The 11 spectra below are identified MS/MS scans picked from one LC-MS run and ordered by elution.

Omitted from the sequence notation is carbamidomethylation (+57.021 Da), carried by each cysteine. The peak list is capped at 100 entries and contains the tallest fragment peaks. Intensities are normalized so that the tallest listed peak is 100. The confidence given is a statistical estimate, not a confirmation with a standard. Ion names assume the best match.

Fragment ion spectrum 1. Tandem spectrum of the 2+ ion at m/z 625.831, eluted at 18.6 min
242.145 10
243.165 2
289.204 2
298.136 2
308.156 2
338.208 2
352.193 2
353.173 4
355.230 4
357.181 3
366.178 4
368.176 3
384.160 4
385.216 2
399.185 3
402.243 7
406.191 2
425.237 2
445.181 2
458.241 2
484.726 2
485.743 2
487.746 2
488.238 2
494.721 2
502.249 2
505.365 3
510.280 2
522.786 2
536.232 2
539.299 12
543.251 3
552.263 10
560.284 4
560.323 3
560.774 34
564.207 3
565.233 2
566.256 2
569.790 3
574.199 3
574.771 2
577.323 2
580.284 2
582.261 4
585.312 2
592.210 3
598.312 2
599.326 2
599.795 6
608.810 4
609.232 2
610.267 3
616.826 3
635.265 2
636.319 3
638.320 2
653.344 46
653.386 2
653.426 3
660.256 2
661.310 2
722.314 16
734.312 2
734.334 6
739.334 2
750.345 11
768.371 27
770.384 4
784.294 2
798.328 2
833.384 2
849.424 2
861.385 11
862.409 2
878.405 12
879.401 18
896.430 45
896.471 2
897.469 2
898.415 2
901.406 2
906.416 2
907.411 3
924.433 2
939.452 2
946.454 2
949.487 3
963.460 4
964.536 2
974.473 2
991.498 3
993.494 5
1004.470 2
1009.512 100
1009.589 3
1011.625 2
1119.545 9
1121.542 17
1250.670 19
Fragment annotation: 402.243 [y3 +INR]; 539.299 [y4 +H]; 653.344 [y5 +N]; 768.371 [y6 +D]; 896.430 [y7 +Q]; 1009.512 [y8 +L]; 242.145 [b2 +LQ]; 355.230 [b3 +L]; 598.312 [b5 +QD]; 849.424 [b7 +NH]; 385.216 [y3-NH3]; 636.319 [y5-NH3]; 750.345 [y6-H2O]; 878.405 [y7-H2O]; 879.401 [y7-NH3]; 991.498 [y8-H2O]; 1119.545 [y9-H2O]; 560.284 [y9-H2O²⁺]; 560.774 [y9-NH3²⁺]; 338.208 [b3-NH3]; 616.826 [p-H2O²⁺]
Peptide call: LQLQDNHINR
Est. probability: 99%
Modified residues: none

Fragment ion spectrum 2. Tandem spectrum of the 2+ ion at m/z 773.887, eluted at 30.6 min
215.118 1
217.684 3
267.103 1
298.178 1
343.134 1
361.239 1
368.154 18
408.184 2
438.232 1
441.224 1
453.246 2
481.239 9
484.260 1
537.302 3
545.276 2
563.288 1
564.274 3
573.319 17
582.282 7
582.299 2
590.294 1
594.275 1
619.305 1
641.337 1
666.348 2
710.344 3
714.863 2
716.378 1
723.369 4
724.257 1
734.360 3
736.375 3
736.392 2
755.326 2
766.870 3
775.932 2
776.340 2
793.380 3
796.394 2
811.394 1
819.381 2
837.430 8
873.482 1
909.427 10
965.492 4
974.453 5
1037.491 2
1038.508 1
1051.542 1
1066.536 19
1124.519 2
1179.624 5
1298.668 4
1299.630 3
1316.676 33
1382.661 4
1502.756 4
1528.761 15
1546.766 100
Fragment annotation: 361.239 [y3 +ITK]; 573.319 [y5 +PD]; 736.392 [y6 +Y]; 837.430 [y7 +T]; 965.492 [y8 +Q]; 1066.536 [y9 +T]; 1179.624 [y10 +I]; 1316.676 [y11 +H]; 723.369 [y12²⁺ +E]; 368.154 [b3 +TEH]; 481.239 [b4 +I]; 582.282 [b5 +T]; 710.344 [b6 +Q]; 811.394 [b7 +T]; 974.453 [b8 +Y]; 1299.630 [b11 +PDI]; 1298.668 [y11-H2O]; 714.863 [y12-NH3²⁺]; 564.274 [b5-H2O]; 793.380 [b7-H2O]; 1382.661 [b12-H2O]; 453.246 [a4]; 1546.766 [p]
Peptide call: TEHITQTYPDITK
Est. probability: 99%
Modified residues: none; Source protein: Complement C3-like (LOC116064053, A0A8D0AA77); Position in protein: 306-318

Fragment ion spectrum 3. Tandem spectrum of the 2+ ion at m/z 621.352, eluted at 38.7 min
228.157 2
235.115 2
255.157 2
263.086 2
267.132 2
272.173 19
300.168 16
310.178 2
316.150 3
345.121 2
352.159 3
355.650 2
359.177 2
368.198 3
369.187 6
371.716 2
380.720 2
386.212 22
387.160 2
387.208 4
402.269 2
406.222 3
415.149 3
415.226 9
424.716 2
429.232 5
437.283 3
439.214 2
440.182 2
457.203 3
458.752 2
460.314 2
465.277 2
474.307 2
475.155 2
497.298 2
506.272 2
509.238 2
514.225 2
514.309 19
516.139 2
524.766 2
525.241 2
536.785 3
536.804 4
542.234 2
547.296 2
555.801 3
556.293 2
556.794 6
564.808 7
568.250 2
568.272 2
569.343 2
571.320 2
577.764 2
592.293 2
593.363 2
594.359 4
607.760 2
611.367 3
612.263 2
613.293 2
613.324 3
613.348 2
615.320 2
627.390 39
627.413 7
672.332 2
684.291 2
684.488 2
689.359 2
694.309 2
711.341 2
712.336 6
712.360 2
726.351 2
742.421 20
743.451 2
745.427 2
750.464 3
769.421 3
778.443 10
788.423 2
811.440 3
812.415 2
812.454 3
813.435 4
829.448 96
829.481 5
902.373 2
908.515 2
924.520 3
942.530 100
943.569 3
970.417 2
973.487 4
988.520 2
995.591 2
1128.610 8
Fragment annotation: 386.212 [y3 +PNR]; 514.309 [y4 +K]; 627.390 [y5 +L]; 742.421 [y6 +D]; 371.716 [y6²⁺]; 829.448 [y7 +S]; 415.226 [y7²⁺]; 942.530 [y8 +I]; 1128.610 [y9 +W]; 564.808 [y9²⁺]; 300.168 [b2 +LW]; 369.187 [y3-NH3]; 811.440 [y7-H2O]; 812.415 [y7-NH3]; 406.222 [y7-H2O²⁺]; 924.520 [y8-H2O]; 555.801 [y9-H2O²⁺]; 556.293 [y9-NH3²⁺]; 272.173 [a2]; 316.150 [int ISD]; 429.232 [int ISDL]
Peptide call: LWISDLKPNR
Est. probability: 99%
Modified residues: none; Source protein: Beta-2-glycoprotein 1 (LOC116043043, A0A8C9YAD3); Position in protein: 282-291

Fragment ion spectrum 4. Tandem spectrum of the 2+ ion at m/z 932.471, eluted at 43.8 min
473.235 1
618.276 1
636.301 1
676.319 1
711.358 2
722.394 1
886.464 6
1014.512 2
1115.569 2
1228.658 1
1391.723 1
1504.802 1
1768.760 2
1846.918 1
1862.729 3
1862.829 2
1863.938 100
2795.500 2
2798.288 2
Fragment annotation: 676.319 [y5]; 886.464 [y7 +PL]; 1014.512 [y8 +Q]; 1115.569 [y9 +T]; 1228.658 [y10 +L]; 1391.723 [y11 +Y]; 1504.802 [y12 +L]; 473.235 [b5]; 636.301 [b6 +Y]; 1863.938 [p]
Peptide call: STGNLYLTQPLDREEK
Est. probability: 90%
Modified residues: none; Source protein: Cadherin domain-containing protein (A0A8C9Z9J3); Position in protein: 66-81

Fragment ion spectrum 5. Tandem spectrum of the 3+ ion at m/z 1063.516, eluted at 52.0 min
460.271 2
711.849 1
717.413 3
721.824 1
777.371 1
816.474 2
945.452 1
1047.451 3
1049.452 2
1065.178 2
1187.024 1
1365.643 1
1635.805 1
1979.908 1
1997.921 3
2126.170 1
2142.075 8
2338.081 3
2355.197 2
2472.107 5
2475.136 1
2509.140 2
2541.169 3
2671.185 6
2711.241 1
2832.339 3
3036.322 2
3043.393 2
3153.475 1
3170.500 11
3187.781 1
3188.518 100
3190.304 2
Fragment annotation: 460.271 [y4]; 717.413 [y7 +GTV]; 816.474 [y8 +V]; 1635.805 [y15]; 2142.075 [y20]; 2355.197 [y22 +GR]; 2832.339 [y26]; 1047.451 [b10]; 777.371 [b15²⁺]; 1997.921 [b19]; 1187.024 [b22²⁺ +CSQ]; 2472.107 [b23 +V]; 1979.908 [b19-H2O]; 2711.241 [b26-H2O]; 3188.518 [p]
Peptide call: ADAVTCSEGRPPAQLTNTQCSQVGTVDVVK
Est. probability: 90%
Modified residues: only the fixed ones; Source protein: SUEL-type lectin domain-containing protein (LOC116040851, A0A8C9X691); Position in protein: 62-91

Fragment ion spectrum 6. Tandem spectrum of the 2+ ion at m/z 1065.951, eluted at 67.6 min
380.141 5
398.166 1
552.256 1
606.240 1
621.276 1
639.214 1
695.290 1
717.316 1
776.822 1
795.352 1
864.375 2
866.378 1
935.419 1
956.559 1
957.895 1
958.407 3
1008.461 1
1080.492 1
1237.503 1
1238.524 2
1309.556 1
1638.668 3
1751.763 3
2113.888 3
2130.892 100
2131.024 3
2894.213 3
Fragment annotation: 717.316 [y5]; 864.375 [y6 +F]; 935.419 [y7 +A]; 1237.503 [y10 +CAA]; 1638.668 [y15]; 1751.763 [y16 +I]; 957.895 [y17²⁺ +Y]; 380.141 [b3 +SEY]; 695.290 [b6 +ISD]; 2130.892 [p]
Peptide call: SEYISDGAACAAAFLHCCK
Est. probability: 90%
Modified residues: only the fixed ones

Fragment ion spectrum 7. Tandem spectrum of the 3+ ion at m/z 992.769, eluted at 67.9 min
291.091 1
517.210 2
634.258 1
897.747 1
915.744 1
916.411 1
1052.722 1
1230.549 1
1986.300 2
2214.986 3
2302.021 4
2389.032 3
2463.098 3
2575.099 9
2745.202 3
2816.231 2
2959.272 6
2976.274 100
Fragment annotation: 2214.986 [y19]; 2302.021 [y20 +S]; 2389.032 [y21 +S]; 1230.549 [y22²⁺ +A]; 2575.099 [y23 +D]; 2745.202 [y25 +GL]; 915.744 [y25³⁺]; 2816.231 [y26 +A]; 517.210 [b5]; 2976.274 [p]
Peptide call: CAGLDASSCGQEVEEAESKM[Oxidation]DFLLEGK
Est. probability: 90%
Modified residues: oxidation on M20; Source protein: Biotinidase (LOC116066871, A0A8C9ZR97); Position in protein: 440-466

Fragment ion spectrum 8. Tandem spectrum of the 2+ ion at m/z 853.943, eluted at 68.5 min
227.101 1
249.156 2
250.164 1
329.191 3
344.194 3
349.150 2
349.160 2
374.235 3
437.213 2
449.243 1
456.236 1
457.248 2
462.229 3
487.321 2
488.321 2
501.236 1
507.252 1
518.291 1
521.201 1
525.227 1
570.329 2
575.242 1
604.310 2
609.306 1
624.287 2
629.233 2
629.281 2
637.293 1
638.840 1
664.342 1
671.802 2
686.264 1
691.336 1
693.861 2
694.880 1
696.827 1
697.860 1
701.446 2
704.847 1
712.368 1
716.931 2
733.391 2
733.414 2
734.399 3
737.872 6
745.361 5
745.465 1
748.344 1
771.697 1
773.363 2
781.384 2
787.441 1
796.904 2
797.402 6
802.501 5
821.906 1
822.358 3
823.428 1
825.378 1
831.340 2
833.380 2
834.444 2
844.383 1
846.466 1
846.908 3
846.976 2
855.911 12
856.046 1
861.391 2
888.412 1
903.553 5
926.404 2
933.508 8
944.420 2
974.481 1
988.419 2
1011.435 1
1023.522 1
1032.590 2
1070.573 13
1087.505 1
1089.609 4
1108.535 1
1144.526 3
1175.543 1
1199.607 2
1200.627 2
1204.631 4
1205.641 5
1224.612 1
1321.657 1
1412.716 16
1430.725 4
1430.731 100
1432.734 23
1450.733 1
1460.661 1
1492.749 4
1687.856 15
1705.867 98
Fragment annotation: 374.235 [y3 +NIK]; 487.321 [y4 +L]; 701.446 [y6 +TI]; 802.501 [y7 +T]; 903.553 [y8 +T]; 1032.590 [y9 +E]; 1089.609 [y10 +G]; 1204.631 [y11 +D]; 1430.731 [y13 +PE]; 797.402 [y14²⁺ +Y]; 1412.716 [y13-H2O]; 988.419 [b9-H2O]; 249.156 [a2]; 1205.641 [y11+i]
Peptide call: LYPEDGETTTILNIK
Est. probability: 99%
Modified residues: none; Source protein: Apolipoprotein B (apobb.1, A0A8C9X489); Position in protein: 126-140

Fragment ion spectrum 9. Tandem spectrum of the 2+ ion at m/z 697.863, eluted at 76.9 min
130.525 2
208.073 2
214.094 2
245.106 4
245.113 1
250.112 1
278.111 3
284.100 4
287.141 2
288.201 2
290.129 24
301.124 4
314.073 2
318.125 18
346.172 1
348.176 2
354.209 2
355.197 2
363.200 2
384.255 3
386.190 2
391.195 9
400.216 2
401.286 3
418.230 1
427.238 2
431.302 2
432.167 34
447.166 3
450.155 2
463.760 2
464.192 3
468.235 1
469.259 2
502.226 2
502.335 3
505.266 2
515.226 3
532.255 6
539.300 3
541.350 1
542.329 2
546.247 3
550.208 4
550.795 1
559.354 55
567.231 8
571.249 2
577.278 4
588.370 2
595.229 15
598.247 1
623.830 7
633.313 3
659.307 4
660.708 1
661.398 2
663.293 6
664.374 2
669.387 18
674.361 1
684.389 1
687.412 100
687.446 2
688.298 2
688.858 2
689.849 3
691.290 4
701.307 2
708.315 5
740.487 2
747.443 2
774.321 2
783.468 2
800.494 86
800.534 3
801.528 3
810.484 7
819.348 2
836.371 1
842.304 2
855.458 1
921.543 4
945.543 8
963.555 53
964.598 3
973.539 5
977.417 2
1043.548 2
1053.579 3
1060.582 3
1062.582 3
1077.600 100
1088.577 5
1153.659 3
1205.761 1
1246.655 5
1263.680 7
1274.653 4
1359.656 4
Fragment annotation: 288.201 [y2 +LR]; 401.286 [y3 +L]; 502.335 [y4 +T]; 559.354 [y5 +G]; 687.412 [y6 +Q]; 800.494 [y7 +L]; 963.555 [y8 +Y]; 1077.600 [y9 +N]; 539.300 [y9²⁺]; 1263.680 [y10 +W]; 318.125 [b2 +MW]; 432.167 [b3 +N]; 595.229 [b4 +Y]; 708.315 [b5 +L]; 836.371 [b6 +Q]; 384.255 [y3-NH3]; 542.329 [y5-NH3]; 783.468 [y7-NH3]; 945.543 [y8-H2O]; 1060.582 [y9-NH3]; 1246.655 [y10-NH3]; 623.830 [y10-NH3²⁺]; 691.290 [b5-NH3]; 819.348 [b6-NH3]; 977.417 [b8-NH3]; 290.129 [a2]; 567.231 [a4]; 688.858 [p-H2O²⁺]; 278.111 [int NY]; 391.195 [int NYL]; 400.216 [int LQGT]; 464.192 [int WNY]
Peptide call: MWNYLQGTLLR
Est. probability: 99%
Modified residues: none; Source protein: Ectonucleotide pyrophosphatase/phosphodiesterase 2 (LOC116055694, A0A8C9XMB3); Position in protein: 705-715

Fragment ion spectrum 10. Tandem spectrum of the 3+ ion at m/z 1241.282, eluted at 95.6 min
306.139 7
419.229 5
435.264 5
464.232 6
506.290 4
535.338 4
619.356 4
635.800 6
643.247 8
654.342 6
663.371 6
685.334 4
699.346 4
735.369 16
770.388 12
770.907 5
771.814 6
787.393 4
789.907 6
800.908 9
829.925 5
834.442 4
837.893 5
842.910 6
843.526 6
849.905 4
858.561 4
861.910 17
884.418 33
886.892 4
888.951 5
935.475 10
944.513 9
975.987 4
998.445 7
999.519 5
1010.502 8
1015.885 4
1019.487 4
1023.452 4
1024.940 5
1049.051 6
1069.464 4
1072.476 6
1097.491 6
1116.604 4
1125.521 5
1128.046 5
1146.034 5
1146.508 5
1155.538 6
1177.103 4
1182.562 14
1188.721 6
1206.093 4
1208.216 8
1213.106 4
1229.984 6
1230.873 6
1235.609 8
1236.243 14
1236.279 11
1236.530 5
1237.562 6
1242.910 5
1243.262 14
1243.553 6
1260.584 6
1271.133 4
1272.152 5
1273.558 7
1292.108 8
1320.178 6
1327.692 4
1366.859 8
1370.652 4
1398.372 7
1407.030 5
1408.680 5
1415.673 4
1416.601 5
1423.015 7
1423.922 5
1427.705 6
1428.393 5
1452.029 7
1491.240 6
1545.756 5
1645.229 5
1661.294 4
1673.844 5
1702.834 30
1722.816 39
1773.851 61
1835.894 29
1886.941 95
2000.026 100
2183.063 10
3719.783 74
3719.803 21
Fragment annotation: 464.232 [y4]; 998.445 [y9]; 1069.464 [y10 +A]; 1182.562 [y11 +I]; 1722.816 [y16]; 861.910 [y16²⁺]; 1835.894 [y17 +L]; 1010.502 [y19²⁺ +AI]; 2183.063 [y20 +Y]; 1177.103 [y22²⁺ +VA]; 1661.294 [y31²⁺]; 1702.834 [b16]; 1773.851 [b17 +A]; 1886.941 [b18 +I]; 2000.026 [b19 +L]; 1235.609 [p-NH3³⁺]; 419.229 [int AYAI]; 654.342 [int PNETVI]
Peptide call: LTVSPDM[Oxidation]APDVQVVAYAILPNETVIANSADFSTEK
Est. probability: 90%
Modified residues: oxidation on M7; Source protein: Alpha-2-macroglobulin (LOC116038995, A0A8C9X650); Position in protein: 516-550

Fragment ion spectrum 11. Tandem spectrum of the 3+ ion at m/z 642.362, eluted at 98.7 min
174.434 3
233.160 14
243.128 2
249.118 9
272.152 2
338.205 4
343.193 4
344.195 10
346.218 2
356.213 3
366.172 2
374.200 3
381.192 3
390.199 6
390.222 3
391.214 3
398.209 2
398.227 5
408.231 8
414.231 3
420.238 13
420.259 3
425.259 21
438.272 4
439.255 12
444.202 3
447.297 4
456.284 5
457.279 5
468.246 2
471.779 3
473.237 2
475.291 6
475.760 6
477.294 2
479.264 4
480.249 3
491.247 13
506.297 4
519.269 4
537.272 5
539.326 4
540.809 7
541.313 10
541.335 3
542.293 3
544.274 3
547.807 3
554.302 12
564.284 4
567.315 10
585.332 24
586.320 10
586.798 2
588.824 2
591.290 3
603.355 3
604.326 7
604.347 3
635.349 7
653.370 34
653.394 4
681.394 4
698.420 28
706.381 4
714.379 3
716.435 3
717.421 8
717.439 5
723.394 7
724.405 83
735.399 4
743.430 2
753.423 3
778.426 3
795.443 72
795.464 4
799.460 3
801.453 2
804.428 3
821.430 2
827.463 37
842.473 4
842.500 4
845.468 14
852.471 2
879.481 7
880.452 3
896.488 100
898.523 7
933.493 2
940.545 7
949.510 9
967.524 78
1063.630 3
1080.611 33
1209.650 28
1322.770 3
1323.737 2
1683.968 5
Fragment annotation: 425.259 [y3 +HIR]; 554.302 [y4 +E]; 653.370 [y5 +V]; 724.405 [y6 +A]; 795.443 [y7 +A]; 398.227 [y7²⁺]; 896.488 [y8 +T]; 967.524 [y9 +A]; 1080.611 [y10 +I]; 540.809 [y10²⁺]; 1209.650 [y11 +E]; 735.399 [y13²⁺ +FI]; 842.473 [y15²⁺ +LT]; 456.284 [b4]; 603.355 [b5 +F]; 716.435 [b6 +I]; 845.468 [b7 +E]; 408.231 [y3-NH3]; 537.272 [y4-NH3]; 778.426 [y7-NH3]; 949.510 [y9-H2O]; 475.760 [y9-NH3²⁺]; 338.205 [b3-NH3]; 438.272 [b4-H2O]; 439.255 [b4-NH3]; 585.332 [b5-H2O]; 586.320 [b5-NH3]; 698.420 [b6-H2O]; 827.463 [b7-H2O]; 940.545 [b8-H2O]; 343.193 [int TAAV]; 390.199 [int FIE]; 475.291 [int ILTF]; 491.247 [int TFIE]
Peptide call: QILTFIEIATAAVEHIR
Est. probability: 99%
Modified residues: none; Source protein: Vitellogenin-2-like (LOC116055327, A0A8D0B0Y1); Position in protein: 253-269

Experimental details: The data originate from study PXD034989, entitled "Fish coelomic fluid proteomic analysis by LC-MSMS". The protease here was trypsin. These spectra were measured on timsTOF Pro.